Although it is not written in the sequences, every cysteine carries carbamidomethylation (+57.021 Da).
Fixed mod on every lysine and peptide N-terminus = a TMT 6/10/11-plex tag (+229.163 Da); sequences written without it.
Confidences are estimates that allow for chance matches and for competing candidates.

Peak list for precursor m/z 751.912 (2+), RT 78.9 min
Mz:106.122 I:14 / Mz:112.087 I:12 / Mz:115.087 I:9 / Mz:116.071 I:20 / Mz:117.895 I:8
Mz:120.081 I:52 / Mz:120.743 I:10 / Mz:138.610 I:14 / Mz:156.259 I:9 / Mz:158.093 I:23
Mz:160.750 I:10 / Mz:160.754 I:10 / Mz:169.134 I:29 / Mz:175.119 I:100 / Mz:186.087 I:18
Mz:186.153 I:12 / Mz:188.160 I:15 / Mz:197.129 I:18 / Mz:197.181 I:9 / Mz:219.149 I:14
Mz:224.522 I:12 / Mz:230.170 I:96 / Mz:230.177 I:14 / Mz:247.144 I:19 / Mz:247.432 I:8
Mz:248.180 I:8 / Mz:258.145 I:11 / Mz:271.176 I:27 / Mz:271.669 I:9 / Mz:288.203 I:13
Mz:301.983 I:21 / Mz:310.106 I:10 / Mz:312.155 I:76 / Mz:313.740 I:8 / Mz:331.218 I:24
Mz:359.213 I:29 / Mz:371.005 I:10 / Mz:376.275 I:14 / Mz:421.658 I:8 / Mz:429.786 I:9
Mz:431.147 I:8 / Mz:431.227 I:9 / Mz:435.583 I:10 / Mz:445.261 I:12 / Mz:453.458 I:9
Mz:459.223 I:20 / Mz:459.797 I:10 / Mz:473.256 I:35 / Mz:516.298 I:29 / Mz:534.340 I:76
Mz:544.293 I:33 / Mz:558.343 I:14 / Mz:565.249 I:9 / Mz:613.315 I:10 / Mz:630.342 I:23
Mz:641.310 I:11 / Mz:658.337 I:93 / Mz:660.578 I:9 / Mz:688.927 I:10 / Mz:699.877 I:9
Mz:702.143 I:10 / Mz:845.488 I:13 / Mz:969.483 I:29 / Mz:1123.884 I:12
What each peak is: 112.09 -> Imm-R-NH3; 120.08 -> Imm-F; 158.09 -> y1-NH3; 169.13 -> internal PV-CO; 175.12 -> y1; 186.09 -> internal NA; 197.13 -> internal PV; 219.15 -> internal FV-CO; 230.17 -> whole tag; 247.14 -> internal FV; 271.18 -> y2-NH3; 288.20 -> y2; 312.16 -> internal PVD; 331.22 -> a1; 359.21 -> b1; 445.26 -> a2; 459.22 -> internal PVDF; 473.26 -> b2; 516.30 -> a3; 534.34 -> y4; 544.29 -> b3; 630.34 -> a4; 641.31 -> b4-NH3; 658.34 -> b4; 845.49 -> y7; 969.48 -> b7
First choice: ENANPVDFVIR (99%)
Mods: only the fixed ones | Bond coverage: 7 of 10 | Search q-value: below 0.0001 | Order not fixed by the main ion series: P5-D7, F8-V9

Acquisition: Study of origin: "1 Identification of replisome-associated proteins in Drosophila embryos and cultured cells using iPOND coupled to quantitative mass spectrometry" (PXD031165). Organism of origin: Drosophila melanogaster. Recorded for this sample: material: whole embryos; time: 3-5 h after egg laying (post-MZT); extract: iPOND streptavidin pull-down of EdU-labelled nascent chromatin; multiplexed conditions: EdU pulse and thymidine chase replicates. Protein digestion was performed with trypsin. The spectra were recorded with HCD fragmentation.